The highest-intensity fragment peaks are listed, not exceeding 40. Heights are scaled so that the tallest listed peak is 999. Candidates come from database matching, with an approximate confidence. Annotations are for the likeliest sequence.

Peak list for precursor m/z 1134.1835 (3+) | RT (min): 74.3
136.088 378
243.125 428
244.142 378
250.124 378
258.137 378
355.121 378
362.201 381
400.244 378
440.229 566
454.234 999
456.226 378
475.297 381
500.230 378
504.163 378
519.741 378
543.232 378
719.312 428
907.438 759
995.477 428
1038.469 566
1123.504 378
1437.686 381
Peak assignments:
  362.201 y3 +TNK
  475.297 y4 +L
  1437.686 y14
  907.438 b7
  454.234 b7(2+)
  1038.469 b8 +M
  519.741 b8(2+)
Suggested sequence: RQNEHLEMIASENYTFASVMEAMGSVLTNK, 0.60
Neutral mass: 3399.529 Da

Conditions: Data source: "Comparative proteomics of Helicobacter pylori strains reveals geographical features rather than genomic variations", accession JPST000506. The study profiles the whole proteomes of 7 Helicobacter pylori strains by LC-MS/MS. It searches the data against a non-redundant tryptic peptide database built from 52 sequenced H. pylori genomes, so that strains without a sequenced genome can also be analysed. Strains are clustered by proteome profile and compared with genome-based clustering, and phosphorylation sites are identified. The sample: organism: Helicobacter pylori. The sample was digested using trypsin.